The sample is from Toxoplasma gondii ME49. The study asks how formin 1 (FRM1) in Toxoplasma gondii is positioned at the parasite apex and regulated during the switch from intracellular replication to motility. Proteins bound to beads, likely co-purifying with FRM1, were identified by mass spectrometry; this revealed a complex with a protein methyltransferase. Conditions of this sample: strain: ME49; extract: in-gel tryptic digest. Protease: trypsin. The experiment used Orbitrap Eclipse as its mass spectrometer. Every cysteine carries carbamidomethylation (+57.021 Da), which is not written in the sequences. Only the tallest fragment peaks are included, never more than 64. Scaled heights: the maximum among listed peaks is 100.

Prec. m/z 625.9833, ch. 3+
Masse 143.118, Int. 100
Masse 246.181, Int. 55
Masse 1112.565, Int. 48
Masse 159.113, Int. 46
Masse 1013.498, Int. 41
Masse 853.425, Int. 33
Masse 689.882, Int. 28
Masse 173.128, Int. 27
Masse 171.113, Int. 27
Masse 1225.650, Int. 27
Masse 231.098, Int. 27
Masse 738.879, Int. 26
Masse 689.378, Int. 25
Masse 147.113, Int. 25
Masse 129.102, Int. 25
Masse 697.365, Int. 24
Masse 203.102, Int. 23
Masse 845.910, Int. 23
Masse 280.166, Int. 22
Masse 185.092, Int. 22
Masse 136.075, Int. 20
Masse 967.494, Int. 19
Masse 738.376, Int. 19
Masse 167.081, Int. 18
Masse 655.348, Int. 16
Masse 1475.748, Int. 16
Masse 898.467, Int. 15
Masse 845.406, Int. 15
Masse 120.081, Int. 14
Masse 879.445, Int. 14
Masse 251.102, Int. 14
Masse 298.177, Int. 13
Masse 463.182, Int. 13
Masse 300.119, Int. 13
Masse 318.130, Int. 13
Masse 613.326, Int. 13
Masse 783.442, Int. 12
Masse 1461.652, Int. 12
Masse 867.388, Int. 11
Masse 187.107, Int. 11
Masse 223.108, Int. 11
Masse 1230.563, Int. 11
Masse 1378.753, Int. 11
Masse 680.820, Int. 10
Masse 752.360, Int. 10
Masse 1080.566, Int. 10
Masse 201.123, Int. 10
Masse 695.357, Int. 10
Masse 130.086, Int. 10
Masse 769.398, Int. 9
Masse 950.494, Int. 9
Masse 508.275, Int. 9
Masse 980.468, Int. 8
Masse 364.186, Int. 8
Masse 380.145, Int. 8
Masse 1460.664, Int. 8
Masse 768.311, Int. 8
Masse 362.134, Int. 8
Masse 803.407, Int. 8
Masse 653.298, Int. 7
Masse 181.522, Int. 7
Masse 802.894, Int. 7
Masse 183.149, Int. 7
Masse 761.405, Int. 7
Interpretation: AVTESYLVDDKFFDVK - confident
Modified residues: none; Chemical formula: C87H130N18O28; Precursor error: -1.1 ppm; Intensity explained: 61%; Bond coverage: 12 of 15; Taxon: Toxoplasma gondii; Measured neutral mass: 1874.928 Da
Assigned peaks: immonium F (120.08), y1-H2O (129.10), y1-NH3 (130.09), immonium Y (136.08), a2 (143.12), y1 (147.11), b2 (171.11), internal VT-CO (173.13), internal VT (201.12), internal TE-CO (203.10), internal SY-CO (223.11), internal TE (231.10), y2 (246.18), internal SY (251.10), internal TES-H2O (300.12), internal TES (318.13), internal ESY-H2O (362.13), internal SYL (364.19), internal ESY (380.15), y4 (508.28), y10²⁺ (613.33), y5 (655.35), y12²⁺ (738.38), y12²⁺ M+1 (738.88), y6 (783.44), y13²⁺ (802.89), y14²⁺ (853.43), y7 (898.47), y8 (1013.50), y9 (1112.57), y10 (1225.65), y12 (1475.75)